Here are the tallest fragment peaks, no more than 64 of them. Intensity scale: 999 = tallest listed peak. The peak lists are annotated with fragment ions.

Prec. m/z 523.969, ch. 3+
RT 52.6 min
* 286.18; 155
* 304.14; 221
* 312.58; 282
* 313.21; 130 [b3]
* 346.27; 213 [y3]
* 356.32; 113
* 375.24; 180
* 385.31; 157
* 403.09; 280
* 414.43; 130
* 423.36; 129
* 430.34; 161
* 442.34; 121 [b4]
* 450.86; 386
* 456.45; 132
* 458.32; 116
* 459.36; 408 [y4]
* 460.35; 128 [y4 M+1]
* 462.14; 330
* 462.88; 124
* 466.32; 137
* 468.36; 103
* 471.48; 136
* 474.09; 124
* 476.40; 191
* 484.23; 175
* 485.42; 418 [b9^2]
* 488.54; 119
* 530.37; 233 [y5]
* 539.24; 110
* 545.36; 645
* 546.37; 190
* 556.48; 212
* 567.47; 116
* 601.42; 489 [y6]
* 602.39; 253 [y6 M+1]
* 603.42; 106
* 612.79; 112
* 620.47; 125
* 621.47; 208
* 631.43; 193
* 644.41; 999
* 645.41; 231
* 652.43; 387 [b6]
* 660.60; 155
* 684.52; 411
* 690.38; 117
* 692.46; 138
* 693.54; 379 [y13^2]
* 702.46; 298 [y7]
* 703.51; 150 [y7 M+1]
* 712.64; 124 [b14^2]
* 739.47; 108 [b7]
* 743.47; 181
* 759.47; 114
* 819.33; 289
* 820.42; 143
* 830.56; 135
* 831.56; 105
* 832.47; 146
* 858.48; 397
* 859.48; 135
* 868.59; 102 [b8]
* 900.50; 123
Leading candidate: ALKEPISETAALAQK
P(correct): 99%
Molecular formula: C69H120N18O23
Calculated mass: 1568.8774 Da
Backbone bonds with an ion: 11 of 14
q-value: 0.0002
Order taken from the database: A1-L2, P5-I6, A13-Q14

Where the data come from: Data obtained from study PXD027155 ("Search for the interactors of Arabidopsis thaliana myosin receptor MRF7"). The sample comes from Arabidopsis thaliana. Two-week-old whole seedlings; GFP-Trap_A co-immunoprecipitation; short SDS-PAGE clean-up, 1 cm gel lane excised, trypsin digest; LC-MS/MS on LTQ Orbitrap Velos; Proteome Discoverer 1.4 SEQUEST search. Sample conditions: strain: Col-0; material: whole seedlings; genotype: overexpression of GFP-ΔMRF7 (lacking DUF593); treatment: GFP-Trap pull-down; time: 2 weeks; medium: half-strength MS agar; extract: GFP-Trap co-immunoprecipitate, in-gel trypsin digest. Enzymatic digestion was performed using trypsin. Data were collected with CID fragmentation on LTQ Orbitrap Velos. Low-resolution MS/MS; allow 0.5 m/z on fragment masses.